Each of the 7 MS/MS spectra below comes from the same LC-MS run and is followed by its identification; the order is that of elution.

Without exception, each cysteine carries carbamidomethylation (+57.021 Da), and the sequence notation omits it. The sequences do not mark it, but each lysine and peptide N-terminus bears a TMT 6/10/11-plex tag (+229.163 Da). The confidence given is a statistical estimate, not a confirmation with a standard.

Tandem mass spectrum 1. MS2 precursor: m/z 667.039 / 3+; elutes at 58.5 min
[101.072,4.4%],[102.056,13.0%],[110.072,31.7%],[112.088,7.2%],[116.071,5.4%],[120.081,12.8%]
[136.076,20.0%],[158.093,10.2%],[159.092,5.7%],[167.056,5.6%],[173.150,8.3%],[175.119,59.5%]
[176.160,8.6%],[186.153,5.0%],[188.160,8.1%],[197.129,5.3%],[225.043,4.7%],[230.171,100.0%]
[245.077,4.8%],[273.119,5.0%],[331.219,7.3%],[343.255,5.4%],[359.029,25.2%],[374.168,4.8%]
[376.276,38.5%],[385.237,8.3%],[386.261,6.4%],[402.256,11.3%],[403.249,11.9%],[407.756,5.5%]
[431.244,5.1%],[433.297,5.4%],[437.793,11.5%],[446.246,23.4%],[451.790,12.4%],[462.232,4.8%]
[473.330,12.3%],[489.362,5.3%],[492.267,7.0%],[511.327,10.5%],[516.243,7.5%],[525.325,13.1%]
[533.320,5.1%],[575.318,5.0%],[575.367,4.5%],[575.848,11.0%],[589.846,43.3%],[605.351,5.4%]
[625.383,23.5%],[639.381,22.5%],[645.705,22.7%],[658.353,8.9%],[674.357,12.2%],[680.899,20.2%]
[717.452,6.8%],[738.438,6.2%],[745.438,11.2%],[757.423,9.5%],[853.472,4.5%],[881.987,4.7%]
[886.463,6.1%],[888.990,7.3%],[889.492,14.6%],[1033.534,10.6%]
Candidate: TDKVFEVM[+15.9949]LATDR (99%)
Mods: oxidation on M8 | Cleavages seen: 10 of 12 | Protein: Protein-L-isoaspartate(D-aspartate) O-methyltransferase (Pcmt1, P23506)
Fragment annotation:
[101.072,4.4%] = ?,[102.056,13.0%] = imm(E),[110.072,31.7%] = ?,[112.088,7.2%] = imm(R-NH3),[116.071,5.4%] = ?,[120.081,12.8%] = imm(F)
[136.076,20.0%] = ?,[158.093,10.2%] = y1-NH3,[159.092,5.7%] = ?,[167.056,5.6%] = ?,[173.150,8.3%] = ?,[175.119,59.5%] = y1
[176.160,8.6%] = ?,[186.153,5.0%] = ?,[188.160,8.1%] = ?,[197.129,5.3%] = ?,[225.043,4.7%] = ?,[230.171,100.0%] = whole tag
[245.077,4.8%] = ?,[273.119,5.0%] = y2-NH3,[331.219,7.3%] = b1,[343.255,5.4%] = ?,[359.029,25.2%] = ?,[374.168,4.8%] = y3-NH3
[376.276,38.5%] = ?,[385.237,8.3%] = ?,[386.261,6.4%] = ?,[402.256,11.3%] = b3^2,[403.249,11.9%] = ?,[407.756,5.5%] = ?
[431.244,5.1%] = ?,[433.297,5.4%] = ?,[437.793,11.5%] = ?,[446.246,23.4%] = b2,[451.790,12.4%] = b4^2,[462.232,4.8%] = y4
[473.330,12.3%] = ?,[489.362,5.3%] = ?,[492.267,7.0%] = ?,[511.327,10.5%] = ?,[516.243,7.5%] = ?,[525.325,13.1%] = b5^2
[533.320,5.1%] = ?,[575.318,5.0%] = y5,[575.367,4.5%] = ?,[575.848,11.0%] = ?,[589.846,43.3%] = b6^2,[605.351,5.4%] = ?
[625.383,23.5%] = ?,[639.381,22.5%] = b7^2,[645.705,22.7%] = prec-CH4SO^3,[658.353,8.9%] = y6-CH4SO,[674.357,12.2%] = ?,[680.899,20.2%] = ?
[717.452,6.8%] = ?,[738.438,6.2%] = ?,[745.438,11.2%] = ?,[757.423,9.5%] = y7-CH4SO,[853.472,4.5%] = ?,[881.987,4.7%] = ?
[886.463,6.1%] = y8-CH4SO,[888.990,7.3%] = ?,[889.492,14.6%] = ?,[1033.534,10.6%] = y9-CH4SO

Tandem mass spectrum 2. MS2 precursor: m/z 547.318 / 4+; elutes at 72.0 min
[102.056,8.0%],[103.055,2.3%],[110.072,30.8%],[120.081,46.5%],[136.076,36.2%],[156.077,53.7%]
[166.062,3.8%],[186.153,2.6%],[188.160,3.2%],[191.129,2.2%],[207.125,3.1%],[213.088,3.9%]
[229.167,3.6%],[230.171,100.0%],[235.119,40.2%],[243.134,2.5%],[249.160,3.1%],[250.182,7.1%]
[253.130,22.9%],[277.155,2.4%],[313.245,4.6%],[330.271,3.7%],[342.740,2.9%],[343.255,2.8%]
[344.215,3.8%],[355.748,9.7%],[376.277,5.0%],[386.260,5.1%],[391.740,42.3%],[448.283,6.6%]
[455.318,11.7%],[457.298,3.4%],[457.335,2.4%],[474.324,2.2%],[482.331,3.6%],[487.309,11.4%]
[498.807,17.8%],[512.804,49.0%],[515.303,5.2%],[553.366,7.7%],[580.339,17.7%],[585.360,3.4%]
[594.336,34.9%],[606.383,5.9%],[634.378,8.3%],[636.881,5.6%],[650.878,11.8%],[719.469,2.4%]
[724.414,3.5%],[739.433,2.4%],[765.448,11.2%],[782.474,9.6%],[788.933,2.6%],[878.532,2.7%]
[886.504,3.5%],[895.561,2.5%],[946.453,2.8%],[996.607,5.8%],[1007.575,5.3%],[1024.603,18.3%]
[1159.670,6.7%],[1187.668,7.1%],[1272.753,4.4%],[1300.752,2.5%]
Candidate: LRAPDLEYLFEKPH (99%)
Mods: only the fixed ones | Cleavages seen: 11 of 13 | Protein: Succinate dehydrogenase assembly factor 2, mitochondrial (Sdhaf2, Q8C6I2)
Fragment annotation:
[102.056,8.0%] = imm(E),[103.055,2.3%] = ?,[110.072,30.8%] = imm(H),[120.081,46.5%] = imm(F),[136.076,36.2%] = imm(Y),[156.077,53.7%] = y1
[166.062,3.8%] = ?,[186.153,2.6%] = ?,[188.160,3.2%] = ?,[191.129,2.2%] = ?,[207.125,3.1%] = ?,[213.088,3.9%] = int. PD
[229.167,3.6%] = ?,[230.171,100.0%] = whole tag,[235.119,40.2%] = y2-H2O,[243.134,2.5%] = int. LE,[249.160,3.1%] = int. YL-CO,[250.182,7.1%] = b2^2
[253.130,22.9%] = y2,[277.155,2.4%] = int. YL,[313.245,4.6%] = ?,[330.271,3.7%] = ?,[342.740,2.9%] = ?,[343.255,2.8%] = b1
[344.215,3.8%] = ?,[355.748,9.7%] = ?,[376.277,5.0%] = ?,[386.260,5.1%] = ?,[391.740,42.3%] = b5^2,[448.283,6.6%] = b6^2
[455.318,11.7%] = int. KP,[457.298,3.4%] = ?,[457.335,2.4%] = ?,[474.324,2.2%] = ?,[482.331,3.6%] = b2-NH3,[487.309,11.4%] = int. EK
[498.807,17.8%] = ?,[512.804,49.0%] = b7^2,[515.303,5.2%] = ?,[553.366,7.7%] = b3-NH3,[580.339,17.7%] = ?,[585.360,3.4%] = ?
[594.336,34.9%] = b8^2,[606.383,5.9%] = ?,[634.378,8.3%] = int. FEK,[636.881,5.6%] = ?,[650.878,11.8%] = b9^2,[719.469,2.4%] = ?
[724.414,3.5%] = b10^2,[739.433,2.4%] = y4,[765.448,11.2%] = b5-NH3,[782.474,9.6%] = b5,[788.933,2.6%] = b11^2,[878.532,2.7%] = b6-NH3
[886.504,3.5%] = y5,[895.561,2.5%] = b6,[946.453,2.8%] = ?,[996.607,5.8%] = a7,[1007.575,5.3%] = b7-NH3,[1024.603,18.3%] = b7
[1159.670,6.7%] = a8,[1187.668,7.1%] = b8,[1272.753,4.4%] = a9,[1300.752,2.5%] = b9

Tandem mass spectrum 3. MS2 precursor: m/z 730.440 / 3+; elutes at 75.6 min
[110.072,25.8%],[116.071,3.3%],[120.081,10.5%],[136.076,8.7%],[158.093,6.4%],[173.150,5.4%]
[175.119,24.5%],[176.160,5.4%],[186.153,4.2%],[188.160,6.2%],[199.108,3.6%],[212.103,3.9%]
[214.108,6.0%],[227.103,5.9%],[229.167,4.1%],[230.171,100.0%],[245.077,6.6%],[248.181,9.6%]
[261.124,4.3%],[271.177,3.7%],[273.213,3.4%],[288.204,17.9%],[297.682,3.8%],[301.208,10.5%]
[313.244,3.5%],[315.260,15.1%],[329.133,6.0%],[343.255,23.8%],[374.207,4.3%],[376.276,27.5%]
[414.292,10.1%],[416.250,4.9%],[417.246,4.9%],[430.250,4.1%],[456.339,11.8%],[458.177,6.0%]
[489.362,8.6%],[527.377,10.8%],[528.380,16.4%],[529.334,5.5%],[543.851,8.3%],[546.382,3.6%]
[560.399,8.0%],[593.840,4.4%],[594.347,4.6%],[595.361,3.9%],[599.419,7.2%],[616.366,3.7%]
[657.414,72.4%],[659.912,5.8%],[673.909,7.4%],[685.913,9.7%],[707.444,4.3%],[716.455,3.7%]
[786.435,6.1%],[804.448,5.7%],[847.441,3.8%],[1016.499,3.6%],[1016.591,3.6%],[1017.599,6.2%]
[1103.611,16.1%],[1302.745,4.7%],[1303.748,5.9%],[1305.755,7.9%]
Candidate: ILASDKPYILAEELR (99%)
Mods: only the fixed ones | Cleavages seen: 8 of 14 | Protein: Alpha-actinin-2 (Actn2, Q9JI91)
Fragment annotation:
[110.072,25.8%] = ?,[116.071,3.3%] = ?,[120.081,10.5%] = ?,[136.076,8.7%] = imm(Y),[158.093,6.4%] = y1-NH3,[173.150,5.4%] = ?
[175.119,24.5%] = y1,[176.160,5.4%] = ?,[186.153,4.2%] = ?,[188.160,6.2%] = ?,[199.108,3.6%] = ?,[212.103,3.9%] = ?
[214.108,6.0%] = ?,[227.103,5.9%] = ?,[229.167,4.1%] = ?,[230.171,100.0%] = whole tag,[245.077,6.6%] = ?,[248.181,9.6%] = ?
[261.124,4.3%] = ?,[271.177,3.7%] = y2-NH3,[273.213,3.4%] = ?,[288.204,17.9%] = y2,[297.682,3.8%] = ?,[301.208,10.5%] = ?
[313.244,3.5%] = ?,[315.260,15.1%] = a1,[329.133,6.0%] = ?,[343.255,23.8%] = b1,[374.207,4.3%] = int. PYI,[376.276,27.5%] = ?
[414.292,10.1%] = ?,[416.250,4.9%] = ?,[417.246,4.9%] = y3,[430.250,4.1%] = ?,[456.339,11.8%] = b2,[458.177,6.0%] = ?
[489.362,8.6%] = ?,[527.377,10.8%] = b3,[528.380,16.4%] = ?,[529.334,5.5%] = ?,[543.851,8.3%] = b6^2,[546.382,3.6%] = ?
[560.399,8.0%] = ?,[593.840,4.4%] = ?,[594.347,4.6%] = ?,[595.361,3.9%] = ?,[599.419,7.2%] = ?,[616.366,3.7%] = ?
[657.414,72.4%] = ?,[659.912,5.8%] = ?,[673.909,7.4%] = b8^2,[685.913,9.7%] = ?,[707.444,4.3%] = ?,[716.455,3.7%] = ?
[786.435,6.1%] = ?,[804.448,5.7%] = ?,[847.441,3.8%] = ?,[1016.499,3.6%] = ?,[1016.591,3.6%] = ?,[1017.599,6.2%] = ?
[1103.611,16.1%] = y9,[1302.745,4.7%] = ?,[1303.748,5.9%] = ?,[1305.755,7.9%] = ?

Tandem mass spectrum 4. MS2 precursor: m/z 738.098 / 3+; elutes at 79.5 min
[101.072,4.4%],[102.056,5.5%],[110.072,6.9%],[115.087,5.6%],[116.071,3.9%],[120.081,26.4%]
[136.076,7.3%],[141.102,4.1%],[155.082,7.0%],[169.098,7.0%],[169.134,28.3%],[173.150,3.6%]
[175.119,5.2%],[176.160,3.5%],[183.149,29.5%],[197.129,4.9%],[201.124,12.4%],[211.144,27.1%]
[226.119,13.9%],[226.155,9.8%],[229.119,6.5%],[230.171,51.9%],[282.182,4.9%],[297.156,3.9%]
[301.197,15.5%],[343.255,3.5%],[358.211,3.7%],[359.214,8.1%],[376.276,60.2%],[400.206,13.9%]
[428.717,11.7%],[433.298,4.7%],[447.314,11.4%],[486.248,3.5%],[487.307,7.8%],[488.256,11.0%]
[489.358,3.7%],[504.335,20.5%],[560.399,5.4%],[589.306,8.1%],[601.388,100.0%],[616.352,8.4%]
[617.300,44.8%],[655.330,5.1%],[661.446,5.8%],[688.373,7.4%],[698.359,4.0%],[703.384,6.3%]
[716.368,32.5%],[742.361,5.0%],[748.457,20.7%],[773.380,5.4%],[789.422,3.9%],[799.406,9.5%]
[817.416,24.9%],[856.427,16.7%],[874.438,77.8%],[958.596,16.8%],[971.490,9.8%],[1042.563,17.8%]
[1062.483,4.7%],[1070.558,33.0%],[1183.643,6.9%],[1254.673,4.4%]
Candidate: EEEVTGPVIAPLFPQK (99%)
Mods: only the fixed ones | Cleavages seen: 14 of 15 | Protein: U5 small nuclear ribonucleoprotein 200 kDa helicase (Snrnp200, Q6P4T2)
Fragment annotation:
[101.072,4.4%] = imm(Q),[102.056,5.5%] = imm(E),[110.072,6.9%] = ?,[115.087,5.6%] = ?,[116.071,3.9%] = ?,[120.081,26.4%] = imm(F)
[136.076,7.3%] = ?,[141.102,4.1%] = int. AP-CO,[155.082,7.0%] = int. GP,[169.098,7.0%] = int. AP,[169.134,28.3%] = int. PV-CO,[173.150,3.6%] = ?
[175.119,5.2%] = ?,[176.160,3.5%] = ?,[183.149,29.5%] = int. PL-CO,[197.129,4.9%] = int. PV,[201.124,12.4%] = int. VT,[211.144,27.1%] = int. PL
[226.119,13.9%] = int. PQ,[226.155,9.8%] = ?,[229.119,6.5%] = int. EV,[230.171,51.9%] = whole tag,[282.182,4.9%] = int. IAP,[297.156,3.9%] = ?
[301.197,15.5%] = y3^2,[343.255,3.5%] = ?,[358.211,3.7%] = int. PLF,[359.214,8.1%] = b1,[376.276,60.2%] = y1,[400.206,13.9%] = ?
[428.717,11.7%] = ?,[433.298,4.7%] = ?,[447.314,11.4%] = ?,[486.248,3.5%] = ?,[487.307,7.8%] = y2-NH3,[488.256,11.0%] = b2
[489.358,3.7%] = ?,[504.335,20.5%] = y2,[560.399,5.4%] = ?,[589.306,8.1%] = a3,[601.388,100.0%] = y3,[616.352,8.4%] = ?
[617.300,44.8%] = b3,[655.330,5.1%] = ?,[661.446,5.8%] = ?,[688.373,7.4%] = a4,[698.359,4.0%] = b4-H2O,[703.384,6.3%] = ?
[716.368,32.5%] = b4,[742.361,5.0%] = ?,[748.457,20.7%] = y4,[773.380,5.4%] = ?,[789.422,3.9%] = a5,[799.406,9.5%] = b5-H2O
[817.416,24.9%] = b5,[856.427,16.7%] = b6-H2O,[874.438,77.8%] = b6,[958.596,16.8%] = y6,[971.490,9.8%] = b7,[1042.563,17.8%] = a8
[1062.483,4.7%] = ?,[1070.558,33.0%] = b8,[1183.643,6.9%] = b9,[1254.673,4.4%] = b10

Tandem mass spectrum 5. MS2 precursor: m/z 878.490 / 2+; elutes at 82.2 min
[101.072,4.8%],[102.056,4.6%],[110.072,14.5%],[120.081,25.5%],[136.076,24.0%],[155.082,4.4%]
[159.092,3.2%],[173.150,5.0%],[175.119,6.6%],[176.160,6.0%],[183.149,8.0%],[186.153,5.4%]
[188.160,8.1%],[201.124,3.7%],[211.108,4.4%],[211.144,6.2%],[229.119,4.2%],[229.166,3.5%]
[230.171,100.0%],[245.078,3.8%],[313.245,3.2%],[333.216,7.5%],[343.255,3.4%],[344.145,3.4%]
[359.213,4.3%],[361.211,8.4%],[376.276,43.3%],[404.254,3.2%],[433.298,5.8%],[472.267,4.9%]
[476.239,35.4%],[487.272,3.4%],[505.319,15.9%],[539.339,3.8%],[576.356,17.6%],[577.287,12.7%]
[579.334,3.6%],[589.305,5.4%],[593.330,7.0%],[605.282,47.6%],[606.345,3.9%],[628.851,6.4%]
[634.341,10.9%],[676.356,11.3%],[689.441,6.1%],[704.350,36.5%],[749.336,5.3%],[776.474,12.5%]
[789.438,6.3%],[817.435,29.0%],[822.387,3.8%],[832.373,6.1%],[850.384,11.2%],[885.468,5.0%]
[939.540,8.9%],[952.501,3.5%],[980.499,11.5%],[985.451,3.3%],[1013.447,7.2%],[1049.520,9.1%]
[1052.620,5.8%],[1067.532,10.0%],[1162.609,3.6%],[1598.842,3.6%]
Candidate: MDEVLYSIAEK (99%)
Mods: only the fixed ones | Cleavages seen: 10 of 10 | Protein: Thioredoxin-like protein 4A (Txnl4a, P83877)
Fragment annotation:
[101.072,4.8%] = ?,[102.056,4.6%] = imm(E),[110.072,14.5%] = ?,[120.081,25.5%] = ?,[136.076,24.0%] = imm(Y),[155.082,4.4%] = ?
[159.092,3.2%] = ?,[173.150,5.0%] = ?,[175.119,6.6%] = ?,[176.160,6.0%] = ?,[183.149,8.0%] = ?,[186.153,5.4%] = ?
[188.160,8.1%] = ?,[201.124,3.7%] = int. SI,[211.108,4.4%] = int. EV-H2O,[211.144,6.2%] = ?,[229.119,4.2%] = int. EV,[229.166,3.5%] = ?
[230.171,100.0%] = whole tag,[245.078,3.8%] = int. DE,[313.245,3.2%] = ?,[333.216,7.5%] = a1,[343.255,3.4%] = ?,[344.145,3.4%] = int. DEV
[359.213,4.3%] = ?,[361.211,8.4%] = b1,[376.276,43.3%] = y1,[404.254,3.2%] = ?,[433.298,5.8%] = ?,[472.267,4.9%] = ?
[476.239,35.4%] = b2,[487.272,3.4%] = ?,[505.319,15.9%] = y2,[539.339,3.8%] = ?,[576.356,17.6%] = y3,[577.287,12.7%] = a3
[579.334,3.6%] = ?,[589.305,5.4%] = ?,[593.330,7.0%] = ?,[605.282,47.6%] = b3,[606.345,3.9%] = ?,[628.851,6.4%] = ?
[634.341,10.9%] = ?,[676.356,11.3%] = a4,[689.441,6.1%] = y4,[704.350,36.5%] = b4,[749.336,5.3%] = ?,[776.474,12.5%] = y5
[789.438,6.3%] = a5,[817.435,29.0%] = b5,[822.387,3.8%] = ?,[832.373,6.1%] = ?,[850.384,11.2%] = ?,[885.468,5.0%] = ?
[939.540,8.9%] = y6,[952.501,3.5%] = a6,[980.499,11.5%] = b6,[985.451,3.3%] = ?,[1013.447,7.2%] = ?,[1049.520,9.1%] = b7-H2O
[1052.620,5.8%] = y7,[1067.532,10.0%] = b7,[1162.609,3.6%] = b8-H2O,[1598.842,3.6%] = ?

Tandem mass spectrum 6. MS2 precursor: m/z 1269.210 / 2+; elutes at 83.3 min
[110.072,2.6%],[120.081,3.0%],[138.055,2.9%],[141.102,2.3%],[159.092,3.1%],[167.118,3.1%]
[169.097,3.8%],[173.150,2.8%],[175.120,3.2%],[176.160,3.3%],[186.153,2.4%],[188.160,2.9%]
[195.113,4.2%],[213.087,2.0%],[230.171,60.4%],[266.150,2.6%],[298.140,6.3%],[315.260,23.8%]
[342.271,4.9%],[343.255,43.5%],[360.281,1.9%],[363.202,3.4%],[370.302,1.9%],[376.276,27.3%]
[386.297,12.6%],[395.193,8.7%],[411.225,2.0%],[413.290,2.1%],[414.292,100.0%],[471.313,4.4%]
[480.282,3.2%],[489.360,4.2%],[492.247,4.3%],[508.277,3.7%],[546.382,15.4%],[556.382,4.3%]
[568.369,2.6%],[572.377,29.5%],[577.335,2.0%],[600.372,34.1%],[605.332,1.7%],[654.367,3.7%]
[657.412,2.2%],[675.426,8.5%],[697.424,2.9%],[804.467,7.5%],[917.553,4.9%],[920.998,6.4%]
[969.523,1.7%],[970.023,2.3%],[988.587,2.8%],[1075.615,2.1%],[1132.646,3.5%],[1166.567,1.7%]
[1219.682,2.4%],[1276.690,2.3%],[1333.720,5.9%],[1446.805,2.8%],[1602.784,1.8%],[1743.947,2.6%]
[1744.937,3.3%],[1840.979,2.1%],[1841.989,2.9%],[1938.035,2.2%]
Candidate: IAWPPPAELGGSGSALEEGIK (99%)
Mods: only the fixed ones | Cleavages seen: 18 of 20 | Protein: LIM domain and actin-binding protein 1 (Lima1, Q9ERG0)
Fragment annotation:
[110.072,2.6%] = ?,[120.081,3.0%] = ?,[138.055,2.9%] = ?,[141.102,2.3%] = int. PA-CO,[159.092,3.1%] = imm(W),[167.118,3.1%] = int. PP-CO
[169.097,3.8%] = int. PA,[173.150,2.8%] = ?,[175.120,3.2%] = ?,[176.160,3.3%] = ?,[186.153,2.4%] = ?,[188.160,2.9%] = ?
[195.113,4.2%] = int. PP,[213.087,2.0%] = ?,[230.171,60.4%] = whole tag,[266.150,2.6%] = int. PPA,[298.140,6.3%] = int. PAE,[315.260,23.8%] = a1
[342.271,4.9%] = ?,[343.255,43.5%] = b1,[360.281,1.9%] = ?,[363.202,3.4%] = int. PPPA,[370.302,1.9%] = ?,[376.276,27.3%] = y1
[386.297,12.6%] = a2,[395.193,8.7%] = int. PPAE,[411.225,2.0%] = int. PAEL,[413.290,2.1%] = ?,[414.292,100.0%] = b2,[471.313,4.4%] = ?
[480.282,3.2%] = ?,[489.360,4.2%] = y2,[492.247,4.3%] = int. PPPAE,[508.277,3.7%] = int. PPAEL,[546.382,15.4%] = y3,[556.382,4.3%] = ?
[568.369,2.6%] = ?,[572.377,29.5%] = a3,[577.335,2.0%] = ?,[600.372,34.1%] = b3,[605.332,1.7%] = int. PPPAEL,[654.367,3.7%] = ?
[657.412,2.2%] = y4-H2O,[675.426,8.5%] = y4,[697.424,2.9%] = b4,[804.467,7.5%] = y5,[917.553,4.9%] = y6,[920.998,6.4%] = y17^2
[969.523,1.7%] = y18^2,[970.023,2.3%] = y18^2 13C,[988.587,2.8%] = y7,[1075.615,2.1%] = y8,[1132.646,3.5%] = y9,[1166.567,1.7%] = ?
[1219.682,2.4%] = y10,[1276.690,2.3%] = y11,[1333.720,5.9%] = y12,[1446.805,2.8%] = y13,[1602.784,1.8%] = ?,[1743.947,2.6%] = y16
[1744.937,3.3%] = y16 13C,[1840.979,2.1%] = y17,[1841.989,2.9%] = y17 13C,[1938.035,2.2%] = y18

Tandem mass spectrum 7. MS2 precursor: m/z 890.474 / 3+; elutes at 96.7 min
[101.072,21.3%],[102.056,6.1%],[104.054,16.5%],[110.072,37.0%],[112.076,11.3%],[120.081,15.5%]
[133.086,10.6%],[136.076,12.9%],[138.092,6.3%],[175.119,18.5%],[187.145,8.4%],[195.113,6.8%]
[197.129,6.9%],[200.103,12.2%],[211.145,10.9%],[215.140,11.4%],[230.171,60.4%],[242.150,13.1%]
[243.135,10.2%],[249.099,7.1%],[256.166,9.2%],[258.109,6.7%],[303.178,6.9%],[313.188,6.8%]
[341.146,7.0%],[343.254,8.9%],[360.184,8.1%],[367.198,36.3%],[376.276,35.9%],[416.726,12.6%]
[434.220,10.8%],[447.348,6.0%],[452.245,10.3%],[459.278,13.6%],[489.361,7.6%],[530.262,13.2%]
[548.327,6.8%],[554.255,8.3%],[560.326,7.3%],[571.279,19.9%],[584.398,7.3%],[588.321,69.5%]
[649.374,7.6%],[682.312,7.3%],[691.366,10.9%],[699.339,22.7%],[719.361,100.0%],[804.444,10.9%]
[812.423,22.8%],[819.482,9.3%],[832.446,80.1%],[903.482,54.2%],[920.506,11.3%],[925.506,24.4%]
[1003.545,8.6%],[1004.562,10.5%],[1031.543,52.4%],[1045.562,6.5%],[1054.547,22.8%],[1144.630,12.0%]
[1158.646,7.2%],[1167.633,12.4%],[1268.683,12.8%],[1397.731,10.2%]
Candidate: TQEMLAQLQETLELIQHMQR (99%)
Mods: only the fixed ones | Cleavages seen: 18 of 19 | Protein: Perilipin-5 (Plin5, Q8BVZ1)
Fragment annotation:
[101.072,21.3%] = imm(Q),[102.056,6.1%] = imm(E),[104.054,16.5%] = imm(M),[110.072,37.0%] = imm(H),[112.076,11.3%] = ?,[120.081,15.5%] = ?
[133.086,10.6%] = ?,[136.076,12.9%] = ?,[138.092,6.3%] = ?,[175.119,18.5%] = y1,[187.145,8.4%] = int. TL-CO,[195.113,6.8%] = ?
[197.129,6.9%] = int. TL-H2O,[200.103,12.2%] = int. AQ,[211.145,10.9%] = ?,[215.140,11.4%] = int. TL,[230.171,60.4%] = whole tag,[242.150,13.1%] = int. QL
[243.135,10.2%] = int. LE,[249.099,7.1%] = ?,[256.166,9.2%] = ?,[258.109,6.7%] = int. QE,[303.178,6.9%] = y2,[313.188,6.8%] = int. LAQ
[341.146,7.0%] = ?,[343.254,8.9%] = ?,[360.184,8.1%] = ?,[367.198,36.3%] = ?,[376.276,35.9%] = ?,[416.726,12.6%] = ?
[434.220,10.8%] = y3,[447.348,6.0%] = ?,[452.245,10.3%] = ?,[459.278,13.6%] = b2,[489.361,7.6%] = ?,[530.262,13.2%] = ?
[548.327,6.8%] = ?,[554.255,8.3%] = y4-NH3,[560.326,7.3%] = a3,[571.279,19.9%] = y4,[584.398,7.3%] = ?,[588.321,69.5%] = b3
[649.374,7.6%] = ?,[682.312,7.3%] = y5-NH3,[691.366,10.9%] = a4,[699.339,22.7%] = y5,[719.361,100.0%] = b4,[804.444,10.9%] = ?
[812.423,22.8%] = y6,[819.482,9.3%] = ?,[832.446,80.1%] = b5,[903.482,54.2%] = b6,[920.506,11.3%] = ?,[925.506,24.4%] = y7
[1003.545,8.6%] = a7,[1004.562,10.5%] = ?,[1031.543,52.4%] = b7,[1045.562,6.5%] = ?,[1054.547,22.8%] = y8,[1144.630,12.0%] = b8
[1158.646,7.2%] = ?,[1167.633,12.4%] = y9,[1268.683,12.8%] = y10,[1397.731,10.2%] = y11

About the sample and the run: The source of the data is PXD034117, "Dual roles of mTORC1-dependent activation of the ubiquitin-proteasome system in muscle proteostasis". Sample source (organism): Mus musculus. Sample conditions: material: skeletal muscle. The peptides result from digestion with trypsin. Acquisition was done on Q Exactive HF.